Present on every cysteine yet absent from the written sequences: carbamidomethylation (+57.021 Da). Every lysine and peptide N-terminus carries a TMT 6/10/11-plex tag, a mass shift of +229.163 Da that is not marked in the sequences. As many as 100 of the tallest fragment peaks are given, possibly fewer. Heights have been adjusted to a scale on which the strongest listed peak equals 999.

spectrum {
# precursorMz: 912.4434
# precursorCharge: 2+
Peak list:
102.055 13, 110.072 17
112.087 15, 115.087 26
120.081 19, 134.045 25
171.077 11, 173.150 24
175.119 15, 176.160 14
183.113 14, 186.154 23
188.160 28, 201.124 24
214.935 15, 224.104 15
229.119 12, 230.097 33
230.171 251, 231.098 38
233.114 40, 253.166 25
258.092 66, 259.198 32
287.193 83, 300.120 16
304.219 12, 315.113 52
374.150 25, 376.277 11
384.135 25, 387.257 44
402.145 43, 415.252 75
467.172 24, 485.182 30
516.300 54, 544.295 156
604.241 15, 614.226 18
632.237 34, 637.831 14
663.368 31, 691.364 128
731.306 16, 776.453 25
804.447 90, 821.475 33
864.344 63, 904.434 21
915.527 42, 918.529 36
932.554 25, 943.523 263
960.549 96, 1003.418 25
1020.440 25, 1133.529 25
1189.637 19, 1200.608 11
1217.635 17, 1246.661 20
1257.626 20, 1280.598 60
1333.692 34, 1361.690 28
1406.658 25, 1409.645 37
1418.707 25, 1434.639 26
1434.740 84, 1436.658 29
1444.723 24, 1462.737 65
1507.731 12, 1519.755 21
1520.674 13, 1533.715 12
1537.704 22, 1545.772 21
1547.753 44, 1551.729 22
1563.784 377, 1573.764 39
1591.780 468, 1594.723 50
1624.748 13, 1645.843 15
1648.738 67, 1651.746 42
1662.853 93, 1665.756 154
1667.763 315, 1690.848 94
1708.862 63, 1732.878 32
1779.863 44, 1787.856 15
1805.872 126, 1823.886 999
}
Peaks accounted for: 134.045: y1 | 233.114: y2 | 864.344: y8 | 1020.440: y9 | 1133.529: y10 | 1280.598: y11 | 1409.645: y12 | 1537.704: y13 | 287.193: b1 | 415.252: b2 | 544.295: b3 | 691.364: b4 | 804.447: b5 | 960.549: b6 | 1217.635: b8 | 637.831: b9++ | 1361.690: b10 | 1462.737: b11 | 1591.780: b12 | 1690.848: b13 | 1003.418: y9-NH3 | 1520.674: y13-NH3 | 943.523: b6-NH3 | 1200.608: b8-NH3 | 1257.626: b9-NH3 | 1444.723: b11-H2O | 1573.764: b12-H2O | 259.198: a1 | 387.257: a2 | 516.300: a3 | 663.368: a4 | 776.453: a5 | 932.554: a6 | 1189.637: a8 | 1333.692: a10 | 1434.740: a11 | 1563.784: a12 | 1662.853: a13 | 1823.886: parent | 315.113: int(PCG) | 402.145: int(PCGS) | 632.237: int(PCGSTE) | 102.055: imm(E) | 112.087: imm(R-NH3) | 120.081: imm(F) | 230.171: cleaved tag
ID: GQEFLRPCGSTEVD (confident)
Modifications: only the fixed ones
Formula: C74[13C]4H123N20[15N]O27S
Theoretical neutral mass: 1822.8723 Da
Explained intensity: 69%
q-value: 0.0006
Protein match: Prolyl 4-hydroxylase subunit alpha-2 (P4HA2, O15460)
Protein positions: 522-535
Organism: Homo sapiens
Residues the ladder does not order: P7-C8

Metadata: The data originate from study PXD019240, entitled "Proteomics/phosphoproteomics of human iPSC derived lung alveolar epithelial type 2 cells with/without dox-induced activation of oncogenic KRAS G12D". The sample was prepared from Homo sapiens. Experimental condition: strain: iPSC line with NKX2-1 GFP and SFTPC tdTomato reporters; material: iPSC-derived alveolar epithelial type 2 cells; genotype: doxycycline-inducible KRAS G12D in AAVS1; extract: whole proteome; tmt mix: doxycycline vs vehicle. The sample was digested using trypsin. Measurements were performed with Q Exactive HF-X as the instrument. Fragment m/z values are singly charged equivalents where a charge could be assigned, and as recorded otherwise.